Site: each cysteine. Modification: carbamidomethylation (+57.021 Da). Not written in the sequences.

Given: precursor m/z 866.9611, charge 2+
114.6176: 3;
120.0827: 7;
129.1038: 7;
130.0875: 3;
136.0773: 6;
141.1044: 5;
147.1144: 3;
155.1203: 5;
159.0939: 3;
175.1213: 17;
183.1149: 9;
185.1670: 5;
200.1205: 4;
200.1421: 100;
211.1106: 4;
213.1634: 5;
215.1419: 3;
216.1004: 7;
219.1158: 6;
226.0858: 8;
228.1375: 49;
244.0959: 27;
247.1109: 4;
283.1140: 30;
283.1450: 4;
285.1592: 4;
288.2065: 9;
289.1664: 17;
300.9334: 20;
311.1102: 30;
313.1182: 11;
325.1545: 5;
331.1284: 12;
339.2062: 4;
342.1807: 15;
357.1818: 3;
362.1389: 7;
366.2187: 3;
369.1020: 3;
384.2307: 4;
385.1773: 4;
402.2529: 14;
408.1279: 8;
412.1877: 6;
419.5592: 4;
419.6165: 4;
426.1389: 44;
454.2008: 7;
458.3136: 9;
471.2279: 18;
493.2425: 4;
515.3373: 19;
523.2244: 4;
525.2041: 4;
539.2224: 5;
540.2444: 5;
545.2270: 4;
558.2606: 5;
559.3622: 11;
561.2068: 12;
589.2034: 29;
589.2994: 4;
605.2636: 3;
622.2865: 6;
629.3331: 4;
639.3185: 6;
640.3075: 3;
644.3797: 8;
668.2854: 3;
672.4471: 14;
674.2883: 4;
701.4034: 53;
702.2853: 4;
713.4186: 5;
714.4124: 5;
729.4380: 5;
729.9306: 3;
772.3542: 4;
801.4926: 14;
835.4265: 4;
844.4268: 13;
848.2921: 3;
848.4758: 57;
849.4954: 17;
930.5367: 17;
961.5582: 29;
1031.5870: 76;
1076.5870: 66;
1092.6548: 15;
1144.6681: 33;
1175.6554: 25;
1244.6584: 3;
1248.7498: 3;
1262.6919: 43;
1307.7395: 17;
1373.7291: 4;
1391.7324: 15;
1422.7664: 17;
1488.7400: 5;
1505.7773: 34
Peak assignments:
y1	175.1213
y2	289.1664
y3	402.2529
y4	515.3373
y5	644.3797
y6	701.4034
y7	848.4758
y8	961.5582
y9	1076.5870
y10	1175.6554
y11	1262.6919
y12	1391.7324
y13	1505.7773
b2	228.1375
b3	342.1807
b4	471.2279
b5	558.2606
b7	772.3542
y12-H2O	1373.7291
y13-NH3	1488.7400
b2-NH3	211.1106
b3-NH3	325.1545
b4-NH3	454.2008
b5-H2O	540.2444
b6-H2O	639.3185
b6-NH3	640.3075
a2	200.1421
NE-CO internal	216.1004
NE-H2O internal	226.0858
NE internal	244.0959
NES-H2O internal	313.1182
NES internal	331.1284
INE internal	357.1818
imm F	120.0827
Candidate: NINESVDLFGELLNR
Confidence in the match: confident
Formula: C75H121N21O26
Precursor error: +16.4 ppm
Matched intensity: 53%
Protein: ABC transporter substrate-binding protein (RAK27_10625, A0AAW9JRJ4)
Location: 143-157
Species: Carnobacterium maltaromaticum
Neutral mass: 1731.908 Da
Residues the ladder does not order: N1-I2

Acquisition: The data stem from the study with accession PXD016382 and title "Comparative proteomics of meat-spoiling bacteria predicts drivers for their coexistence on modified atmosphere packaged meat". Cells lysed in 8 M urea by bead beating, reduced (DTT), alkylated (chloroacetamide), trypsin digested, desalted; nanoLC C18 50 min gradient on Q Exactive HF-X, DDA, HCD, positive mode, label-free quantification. The sample: material: bacterial cells; medium: meat simulation medium; time: exponential growth phase. Enzyme: trypsin. Instrument = Q Exactive HF-X; fragmentation = HCD.